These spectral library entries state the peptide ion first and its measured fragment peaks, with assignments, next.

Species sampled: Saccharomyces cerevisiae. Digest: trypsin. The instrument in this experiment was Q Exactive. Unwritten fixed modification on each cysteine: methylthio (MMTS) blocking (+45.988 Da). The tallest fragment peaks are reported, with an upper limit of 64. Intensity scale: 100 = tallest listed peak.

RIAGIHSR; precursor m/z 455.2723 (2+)
66.807	3
70.066	47
72.081	28
84.081	23
86.097	9 = immonium L/I
110.072	39 = immonium H
112.087	19 = immonium R-17
113.071	10
115.087	4
129.102	33
130.086	16
136.076	8
140.082	5
147.113	19
157.108	28 = y1-18
158.092	8 = y1-17
175.119	48 = y1
183.149	14
202.119	4
216.134	11
225.170	14
234.145	27
245.124	8 = y2-17
253.167	3 = b2-17
262.151	4 = y2
324.701	14 = b6^2+
368.220	4 = b7^2+
376.730	3
382.184	8 = y3-17
416.253	9
416.747	3
425.259	3
425.751	10
431.256	3
437.755	10
438.252	12
445.749	3
446.267	22 = prec-18^2+
446.760	100 = prec-17^2+
483.341	8 = a5
494.308	4 = b5-17
511.336	30 = b5
548.298	3
569.317	7 = y5
575.296	15
576.297	23
620.402	5
631.370	3 = b6-17
640.351	31 = y6
646.365	7
647.367	25
648.383	15
674.355	4
675.363	19
707.426	9
734.406	8
735.427	17 = b7
736.418	3
744.378	3
752.444	9
753.436	37 = y7
762.393	9
763.415	3
850.491	17
Posterior probability: 0.99

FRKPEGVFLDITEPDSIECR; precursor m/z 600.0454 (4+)
175.118	33 = y1
183.149	10
185.092	14
185.164	36
199.069	9
211.142	9
213.087	16
213.159	10
219.149	76
225.122	13
228.132	12
233.164	34
243.133	16
245.095	12
246.179	8
254.149	12
261.158	10
270.168	18
294.180	10
324.114	33 = y2
327.199	9
340.187	10
342.202	12 = internal-LDI
376.186	8 = internal-FLD
428.287	16
433.176	13 = y7^2+
442.274	48
453.157	33 = y3
481.266	10 = b8^2+
487.219	33
499.323	13
539.327	100
595.324	59 = b10^2+
612.403	15
653.272	77 = y5
663.330	17
702.388	13 = b12^2+
721.377	16
768.296	45 = y6
814.459	13 = b7
865.348	98 = y7
871.446	9
918.464	12
957.508	15
1085.582	15
1189.642	15 = b10
Posterior probability: 0.99

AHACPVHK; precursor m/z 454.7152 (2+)
70.065	32 = immonium P
72.081	12 = immonium V
74.060	2
84.045	6
84.081	26 = immonium K-17
86.097	28
101.108	2 = immonium K
102.055	2
110.071	100 = immonium H
112.086	4
120.080	7
129.102	23 = y1-18
130.086	13 = y1-17
136.075	12
136.086	8
138.066	2
143.117	4
147.112	17 = y1
156.076	7
158.091	2
166.061	15
169.132	2
173.128	4
175.118	19
181.107	25 = a2
192.076	25
209.102	75 = b2
216.097	4
225.097	2
266.159	15 = y2-18
280.139	15 = b3
284.170	25 = y2
318.092	3 = internal-ACP
334.185	2 = internal-PVH
358.099	2 = internal-HAC
362.178	6
370.685	8
371.203	6
376.178	5
383.202	2
399.208	7
419.195	13 = y7^2+
429.135	7 = b4
436.228	2
440.269	4
462.281	4 = y4-18
480.289	11 = y4
512.292	21
517.774	4
526.222	7
543.250	16
554.216	10
575.287	2
577.324	4
611.272	3
611.360	12
614.285	17
623.809	2
625.251	9 = b6
629.285	6 = y5
643.312	2
682.306	2
700.323	21 = y6
747.321	4
Posterior probability: 0.99